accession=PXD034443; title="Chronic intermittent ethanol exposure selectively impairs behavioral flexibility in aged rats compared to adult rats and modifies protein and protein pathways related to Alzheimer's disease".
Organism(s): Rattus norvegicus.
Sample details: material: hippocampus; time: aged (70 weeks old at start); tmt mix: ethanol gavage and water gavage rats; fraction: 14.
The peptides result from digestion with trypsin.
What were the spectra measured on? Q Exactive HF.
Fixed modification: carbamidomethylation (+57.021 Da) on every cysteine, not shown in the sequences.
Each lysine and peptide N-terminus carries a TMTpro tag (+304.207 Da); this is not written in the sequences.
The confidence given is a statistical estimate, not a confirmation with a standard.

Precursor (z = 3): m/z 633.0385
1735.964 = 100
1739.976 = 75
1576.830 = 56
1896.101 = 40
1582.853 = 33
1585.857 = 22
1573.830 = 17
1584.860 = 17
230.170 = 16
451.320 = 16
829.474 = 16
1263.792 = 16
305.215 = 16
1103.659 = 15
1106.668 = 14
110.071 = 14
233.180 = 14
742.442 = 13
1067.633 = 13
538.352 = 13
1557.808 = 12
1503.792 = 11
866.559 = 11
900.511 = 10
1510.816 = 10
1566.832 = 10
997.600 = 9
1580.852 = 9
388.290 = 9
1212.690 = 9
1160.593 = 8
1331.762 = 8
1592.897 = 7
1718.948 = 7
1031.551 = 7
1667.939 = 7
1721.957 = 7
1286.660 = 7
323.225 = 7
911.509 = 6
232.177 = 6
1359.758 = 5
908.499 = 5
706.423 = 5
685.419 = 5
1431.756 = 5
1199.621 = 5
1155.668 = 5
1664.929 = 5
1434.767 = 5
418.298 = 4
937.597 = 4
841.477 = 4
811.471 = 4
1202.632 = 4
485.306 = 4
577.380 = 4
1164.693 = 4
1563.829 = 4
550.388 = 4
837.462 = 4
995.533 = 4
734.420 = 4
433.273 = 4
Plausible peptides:
1) KEMASGFSK: 99%
Formula: C66[13C]21H144N14[15N]6O23S; Matched intensity: 18%; Bonds covered: 8 of 8; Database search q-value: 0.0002; Measured neutral mass: 1896.094 Da; Order not shown by the fragments: none
What each peak is: {"whole tag": 305.215, "y1": 451.320, "y2": 538.352, "y3": 685.419, "y4": 742.442, "y5": 829.474, "b2": 866.559, "y6": 900.511, "b3": 997.600, "y7": 1031.551, "b5": 1155.668, "y8": 1160.593, "b6": 1212.690, "a7": 1331.762, "b7": 1359.758}